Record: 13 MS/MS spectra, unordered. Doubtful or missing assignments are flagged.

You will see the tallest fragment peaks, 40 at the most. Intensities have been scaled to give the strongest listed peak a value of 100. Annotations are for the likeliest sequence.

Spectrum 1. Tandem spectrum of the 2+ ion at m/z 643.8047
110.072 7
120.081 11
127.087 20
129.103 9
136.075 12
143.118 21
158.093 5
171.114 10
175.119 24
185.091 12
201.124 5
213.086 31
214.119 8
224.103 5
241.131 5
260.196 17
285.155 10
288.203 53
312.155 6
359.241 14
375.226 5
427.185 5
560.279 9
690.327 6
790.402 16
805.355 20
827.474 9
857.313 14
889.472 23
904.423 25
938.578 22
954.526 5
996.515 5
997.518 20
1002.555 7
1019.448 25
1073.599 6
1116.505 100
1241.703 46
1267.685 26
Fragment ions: y_2 260.196, y_3 375.226, y_6 690.327, y_7 805.355, y_8 904.423, y_9 1019.448, y_10 1116.505, b_2 171.114, y_1-H2O 129.103, a_2 143.118, internal-VPD 312.155, internal-PDVD 427.185
Best match: AVPDVDDAEDLK
Posterior probability: 0.90
Modifications: none
Calculated monoisotopic mass: 1285.6038 Da
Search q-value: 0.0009

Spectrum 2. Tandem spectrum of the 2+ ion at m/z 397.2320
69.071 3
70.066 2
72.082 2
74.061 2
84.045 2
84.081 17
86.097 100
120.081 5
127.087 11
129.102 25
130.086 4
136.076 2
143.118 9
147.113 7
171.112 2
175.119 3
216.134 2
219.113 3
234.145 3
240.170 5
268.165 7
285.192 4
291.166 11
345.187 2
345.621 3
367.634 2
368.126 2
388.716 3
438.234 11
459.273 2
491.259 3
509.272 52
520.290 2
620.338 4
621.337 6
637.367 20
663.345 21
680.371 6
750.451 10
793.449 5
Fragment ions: y_1 147.113, y_2 234.145, y_3 291.166, y_4 438.234, y_5 509.272, y_6 680.371, b_2 285.192, y_1-H2O 129.102, y_1-NH3 130.086, y_2-H2O 216.134, y_5-H2O 491.259, y_6-NH3 663.345, b_2-NH3 268.165, precursor-NH3++ 388.716, internal-AF 219.113, immonium K-NH3 84.081, immonium L/I 86.097, immonium F 120.081
Best match: IK(carb)AFGSK
Posterior probability: 0.85
Other contenders: anything else (prob. 0.15)
Modifications: carbamylation on K2
Calculated monoisotopic mass: 792.4494 Da
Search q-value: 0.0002

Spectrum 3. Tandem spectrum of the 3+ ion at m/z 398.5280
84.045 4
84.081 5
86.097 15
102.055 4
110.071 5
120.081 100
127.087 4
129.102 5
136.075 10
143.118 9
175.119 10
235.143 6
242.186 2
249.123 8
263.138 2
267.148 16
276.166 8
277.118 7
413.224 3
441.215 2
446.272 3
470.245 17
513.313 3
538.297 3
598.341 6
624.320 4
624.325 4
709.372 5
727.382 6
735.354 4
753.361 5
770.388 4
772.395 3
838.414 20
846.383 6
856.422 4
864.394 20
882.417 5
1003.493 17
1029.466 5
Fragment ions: no assignments
Best match: unidentified

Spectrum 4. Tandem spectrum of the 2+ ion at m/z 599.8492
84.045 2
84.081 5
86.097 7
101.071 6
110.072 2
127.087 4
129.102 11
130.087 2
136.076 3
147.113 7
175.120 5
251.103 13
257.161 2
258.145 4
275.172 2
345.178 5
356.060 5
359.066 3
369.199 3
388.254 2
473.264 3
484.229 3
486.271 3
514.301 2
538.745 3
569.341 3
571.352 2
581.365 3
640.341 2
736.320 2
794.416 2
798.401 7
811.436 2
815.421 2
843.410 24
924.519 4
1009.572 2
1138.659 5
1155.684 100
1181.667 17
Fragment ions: y_1 147.113, y_2 275.172, y_3 388.254, b_6 640.341, b_7 811.436, b_8 924.519, y_1-H2O 129.102, y_1-NH3 130.087, y_2-H2O 257.161, y_2-NH3 258.145, b_7-NH3 794.416, immonium E-H2O 84.045, immonium K-NH3 84.081, immonium L/I 86.097, immonium Q 101.071
Best match: RGPVTEK(carb)LQK
Posterior probability: 0.40
Other contenders: anything else (prob. 0.60)

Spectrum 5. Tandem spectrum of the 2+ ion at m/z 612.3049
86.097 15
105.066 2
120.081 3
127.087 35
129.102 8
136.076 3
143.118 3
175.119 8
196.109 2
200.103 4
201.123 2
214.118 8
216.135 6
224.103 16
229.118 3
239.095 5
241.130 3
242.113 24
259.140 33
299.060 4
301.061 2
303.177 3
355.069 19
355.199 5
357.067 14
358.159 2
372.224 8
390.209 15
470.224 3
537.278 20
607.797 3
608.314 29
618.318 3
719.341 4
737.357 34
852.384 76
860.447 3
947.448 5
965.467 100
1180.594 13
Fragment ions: y_1 175.119, y_2 303.177, y_3 390.209, y_4 537.278, y_5 608.314, y_6 737.357, y_7 852.384, y_8 965.467, b_2 259.140, b_3 372.224, y_6-H2O 719.341, y_8-H2O 947.448, b_2-H2O 241.130, b_2-NH3 242.113, b_3-NH3 355.199, b_4-NH3 470.224, internal-LD-CO 201.123, internal-LD 229.118, internal-LDE 358.159, immonium L/I 86.097, immonium F 120.081
Best match: SK(carb)LDEAFSQR
Posterior probability: 0.90
Modifications: carbamylation on K2
Calculated monoisotopic mass: 1222.5942 Da

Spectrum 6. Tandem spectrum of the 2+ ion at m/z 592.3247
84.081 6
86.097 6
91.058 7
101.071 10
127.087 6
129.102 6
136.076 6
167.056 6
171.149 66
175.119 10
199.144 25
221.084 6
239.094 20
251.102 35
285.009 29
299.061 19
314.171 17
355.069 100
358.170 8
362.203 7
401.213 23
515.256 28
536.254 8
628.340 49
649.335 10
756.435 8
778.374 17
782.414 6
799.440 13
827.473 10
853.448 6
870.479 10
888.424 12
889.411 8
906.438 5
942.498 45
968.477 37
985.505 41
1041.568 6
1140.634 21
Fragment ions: y_1 175.119, y_3 401.213, y_4 515.256, y_5 628.340, y_6 799.440, y_7 870.479, y_8 985.505, b_2 199.144, b_3 314.171, y_6-NH3 782.414, y_7-NH3 853.448, y_8-NH3 968.477, a_2 171.149, internal-DAK(carb) 358.170, immonium L/I 86.097
Best match: VVDAK(carb)LNPER
Posterior probability: 0.90
Modifications: carbamylation on K5
Calculated monoisotopic mass: 1182.6357 Da
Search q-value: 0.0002

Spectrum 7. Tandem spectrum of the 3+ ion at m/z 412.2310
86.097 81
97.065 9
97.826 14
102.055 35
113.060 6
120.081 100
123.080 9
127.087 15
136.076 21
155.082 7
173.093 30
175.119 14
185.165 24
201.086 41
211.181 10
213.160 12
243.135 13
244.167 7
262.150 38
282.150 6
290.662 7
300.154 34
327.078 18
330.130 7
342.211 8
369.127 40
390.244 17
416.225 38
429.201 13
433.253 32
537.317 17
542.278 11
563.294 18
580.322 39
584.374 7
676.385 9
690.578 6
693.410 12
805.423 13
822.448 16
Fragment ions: y_1 175.119, y_2 262.150, y_3 433.253, y_4 580.322, y_4++ 290.662, y_5 693.410, y_6 822.448, b_2 201.086, b_3 300.154, b_5 542.278, y_3-NH3 416.225, y_4-NH3 563.294, y_5-NH3 676.385, y_6-NH3 805.423, b_3-H2O 282.150, a_2 173.093, internal-VI-CO 185.165, internal-VI 213.160, internal-IE 243.135, immonium L/I 86.097, immonium E 102.055, immonium F 120.081
Best match: AEVIELFK(carb)SR
Posterior probability: 0.90
Modifications: carbamylation on K8
Calculated monoisotopic mass: 1233.6717 Da
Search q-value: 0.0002

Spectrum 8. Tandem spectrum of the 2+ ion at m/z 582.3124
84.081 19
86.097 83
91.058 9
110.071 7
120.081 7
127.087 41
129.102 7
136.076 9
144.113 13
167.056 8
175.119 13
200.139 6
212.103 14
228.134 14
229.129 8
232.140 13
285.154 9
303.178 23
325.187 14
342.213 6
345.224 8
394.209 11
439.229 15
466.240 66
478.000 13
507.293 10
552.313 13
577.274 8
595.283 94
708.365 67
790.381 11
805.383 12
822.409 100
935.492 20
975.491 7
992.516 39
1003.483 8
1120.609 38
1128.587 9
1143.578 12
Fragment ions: y_1 175.119, y_2 232.140, y_3 303.178, y_4 466.240, y_5 595.283, y_6 708.365, y_7 822.409, y_8 935.492, y_9 992.516, b_2 229.129, b_3 342.213, y_5-H2O 577.274, y_7-NH3 805.383, y_9-NH3 975.491, b_2-NH3 212.103, b_3-NH3 325.187, b_4-NH3 439.229, b_5-NH3 552.313, a_1 144.113, internal-LN-CO 200.139, internal-LN 228.134, internal-GLN 285.154, immonium L/I 86.097, immonium Y 136.076
Best match: K(carb)GLNLEYAGR
Posterior probability: 0.45
Other contenders: (carb)-KGLNLEYAGR (prob. 0.40)

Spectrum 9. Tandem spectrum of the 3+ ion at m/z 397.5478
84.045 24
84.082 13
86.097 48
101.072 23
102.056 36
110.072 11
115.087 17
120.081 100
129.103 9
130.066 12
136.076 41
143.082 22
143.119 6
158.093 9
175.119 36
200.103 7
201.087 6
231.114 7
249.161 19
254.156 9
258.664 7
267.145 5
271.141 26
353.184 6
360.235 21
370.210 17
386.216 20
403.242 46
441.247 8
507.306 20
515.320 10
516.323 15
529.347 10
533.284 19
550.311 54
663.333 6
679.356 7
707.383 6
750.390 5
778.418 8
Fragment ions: y_1 175.119, y_3 403.242, y_4 550.311, y_5 679.356, y_6 750.390, b_2 143.082, b_3 271.141, b_4 370.210, b_5 441.247, y_1-NH3 158.093, y_3-NH3 386.216, y_4-NH3 533.284, y_4-NH3++ 267.145, b_4-NH3 353.184, a_2 115.087, internal-AQ 200.103, internal-AE 201.087, immonium E-H2O 84.045, immonium Q 101.072, immonium E 102.056, immonium F 120.081
Best match: AAQVAAEFGK(carb)R
Posterior probability: 0.90
Modifications: carbamylation on K10
Calculated monoisotopic mass: 1189.6204 Da
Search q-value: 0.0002

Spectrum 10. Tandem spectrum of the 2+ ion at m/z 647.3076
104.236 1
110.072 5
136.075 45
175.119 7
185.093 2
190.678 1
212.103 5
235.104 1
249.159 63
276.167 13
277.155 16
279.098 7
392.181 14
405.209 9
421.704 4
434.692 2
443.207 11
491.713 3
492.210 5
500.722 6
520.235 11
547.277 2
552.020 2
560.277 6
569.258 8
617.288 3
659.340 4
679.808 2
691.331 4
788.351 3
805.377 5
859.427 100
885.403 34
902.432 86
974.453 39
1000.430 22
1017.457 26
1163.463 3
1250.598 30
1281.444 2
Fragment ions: y_1 175.119, y_2 276.167, y_3 405.209, y_4 520.235, y_5 691.331, y_6 805.377, y_7 902.432, y_8 1017.457, b_2 277.155, b_3 392.181, y_6-NH3 788.351, y_7-NH3 885.403, y_7-NH3++ 443.207, b_8-H2O 1000.430, b_8-H2O++ 500.722, a_2 249.159, internal-PN 212.103, internal-YD 279.098, immonium Y 136.075
Best match: LYDPNK(carb)DETR
Posterior probability: 0.90
Modifications: carbamylation on K6
Calculated monoisotopic mass: 1292.5997 Da
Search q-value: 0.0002

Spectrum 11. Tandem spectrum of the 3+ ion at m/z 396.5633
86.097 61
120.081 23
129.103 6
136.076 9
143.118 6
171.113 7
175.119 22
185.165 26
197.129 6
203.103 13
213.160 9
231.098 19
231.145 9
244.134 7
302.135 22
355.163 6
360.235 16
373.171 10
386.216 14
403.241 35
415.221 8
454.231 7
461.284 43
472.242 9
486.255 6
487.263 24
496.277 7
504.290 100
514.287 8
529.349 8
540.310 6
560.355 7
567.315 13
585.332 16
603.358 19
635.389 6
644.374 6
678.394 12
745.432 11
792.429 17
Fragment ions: y_1 175.119, y_3 403.241, y_4 504.290, y_5 603.358, y_7 745.432, b_2 213.160, b_5 514.287, y_3-NH3 386.216, y_4-NH3 487.263, y_4-NH3++ 244.134, b_5-H2O 496.277, b_6-H2O 567.315, a_2 185.165, internal-AV-CO 143.118, internal-AV 171.113, internal-TE-CO 203.103, internal-TE 231.098, internal-TEA 302.135, internal-TEAA 373.171, internal-LTEA 415.221, immonium L/I 86.097
Best match: VLTEAAVTGK(carb)R
Posterior probability: 0.90
Modifications: carbamylation on K10
Calculated monoisotopic mass: 1186.6670 Da
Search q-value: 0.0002

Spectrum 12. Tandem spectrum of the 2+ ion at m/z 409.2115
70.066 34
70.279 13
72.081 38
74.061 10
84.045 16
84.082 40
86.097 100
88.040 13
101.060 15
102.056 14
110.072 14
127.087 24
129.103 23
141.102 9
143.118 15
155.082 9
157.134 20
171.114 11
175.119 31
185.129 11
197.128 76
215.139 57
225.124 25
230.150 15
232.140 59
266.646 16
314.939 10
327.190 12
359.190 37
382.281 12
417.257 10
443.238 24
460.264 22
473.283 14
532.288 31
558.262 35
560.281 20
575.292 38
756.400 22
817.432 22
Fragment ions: y_1 175.119, y_2 232.140, y_4 460.264, y_5 575.292, y_4-NH3 443.238, y_5-NH3 558.262, b_2-H2O 225.124, a_1 102.056, a_2 215.139, immonium E-H2O 84.045, immonium L/I 86.097, immonium D 88.040
Best match: ELDGK(carb)GR
Posterior probability: 0.90
Modifications: carbamylation on K5
Calculated monoisotopic mass: 816.4090 Da
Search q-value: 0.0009

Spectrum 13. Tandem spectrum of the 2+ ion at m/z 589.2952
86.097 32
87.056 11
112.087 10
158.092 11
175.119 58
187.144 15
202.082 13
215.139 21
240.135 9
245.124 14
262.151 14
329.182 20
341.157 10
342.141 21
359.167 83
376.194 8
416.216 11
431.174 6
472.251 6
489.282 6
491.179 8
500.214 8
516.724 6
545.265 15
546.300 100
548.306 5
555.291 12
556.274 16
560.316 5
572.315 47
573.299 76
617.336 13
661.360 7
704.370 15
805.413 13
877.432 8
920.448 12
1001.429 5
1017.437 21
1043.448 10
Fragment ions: y_1 175.119, y_4 560.316, y_5 617.336, y_6 704.370, y_7 805.413, y_8 920.448, y_1-NH3 158.092, b_3-H2O 240.135, immonium L/I 86.097, immonium R-NH3 112.087
Best match: GSLDTSGVK(carb)DR
Posterior probability: 0.90
Modifications: carbamylation on K9
Calculated monoisotopic mass: 1176.5735 Da
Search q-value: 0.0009

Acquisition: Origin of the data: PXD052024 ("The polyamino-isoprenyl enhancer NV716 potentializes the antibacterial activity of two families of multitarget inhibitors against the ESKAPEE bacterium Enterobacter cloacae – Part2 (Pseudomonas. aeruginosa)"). Sample origin: Pseudomonas aeruginosa BWHPSA046. The sample was digested using trypsin. Instrument | Q Exactive Plus. Fragment m/z values are singly charged equivalents where a charge could be assigned, and as recorded otherwise.